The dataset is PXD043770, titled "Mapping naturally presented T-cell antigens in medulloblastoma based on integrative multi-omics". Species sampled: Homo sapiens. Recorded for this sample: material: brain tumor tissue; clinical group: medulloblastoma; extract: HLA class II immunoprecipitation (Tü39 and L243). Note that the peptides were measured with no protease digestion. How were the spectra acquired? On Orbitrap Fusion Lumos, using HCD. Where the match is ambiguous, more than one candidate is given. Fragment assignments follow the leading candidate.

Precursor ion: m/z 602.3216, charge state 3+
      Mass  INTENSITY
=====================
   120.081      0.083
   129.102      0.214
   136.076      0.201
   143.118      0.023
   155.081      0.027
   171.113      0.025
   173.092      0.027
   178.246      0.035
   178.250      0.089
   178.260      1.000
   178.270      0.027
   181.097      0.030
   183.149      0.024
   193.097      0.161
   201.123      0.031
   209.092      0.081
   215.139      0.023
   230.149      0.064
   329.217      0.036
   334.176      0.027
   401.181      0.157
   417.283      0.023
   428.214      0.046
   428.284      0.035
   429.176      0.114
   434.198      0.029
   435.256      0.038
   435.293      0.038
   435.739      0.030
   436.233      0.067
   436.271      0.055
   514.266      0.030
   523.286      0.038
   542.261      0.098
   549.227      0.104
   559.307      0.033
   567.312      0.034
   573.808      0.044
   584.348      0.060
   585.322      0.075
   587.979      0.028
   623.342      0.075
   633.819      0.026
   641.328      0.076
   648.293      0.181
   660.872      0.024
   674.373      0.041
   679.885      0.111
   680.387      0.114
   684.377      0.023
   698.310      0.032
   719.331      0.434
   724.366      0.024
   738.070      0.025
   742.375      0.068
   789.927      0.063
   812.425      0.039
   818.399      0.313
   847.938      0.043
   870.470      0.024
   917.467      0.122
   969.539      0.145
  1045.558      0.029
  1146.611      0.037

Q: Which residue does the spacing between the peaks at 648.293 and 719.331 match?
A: Peak-to-peak difference 71.038; matches alanine (A), residue mass 71.037.

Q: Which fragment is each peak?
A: {"y4": 434.198, "y5": 549.227, "y6": 648.293, "y7": 719.331, "y8": 818.399, "y9": 917.467, "y10": 1045.558, "y10^2": 523.286, "y11": 1146.611, "y11^2": 573.808, "y12^2": 623.342, "y13^2": 679.885, "y15^2": 789.927, "y16^3": 559.307, "b2-H2O": 209.092, "b4-H2O": 429.176, "b5-H2O": 542.261, "b6-H2O": 641.328, "b7-H2O": 742.375, "b8-H2O": 870.470, "b8-H2O^2": 435.739, "b8-NH3^2": 436.233, "b9-H2O": 969.539, "internal VA-CO": 143.118, "internal PG": 155.081, "internal VA": 171.113, "internal VT": 201.123, "internal TK": 230.149, "internal VTK": 329.217, "internal GYL": 334.176, "internal VTKV": 428.284, "Imm-Y": 136.076, "y13^2+i": 680.387}

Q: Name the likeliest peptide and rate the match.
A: EPGYLVTKVVAVDRDSG
Conf.: very high, 99%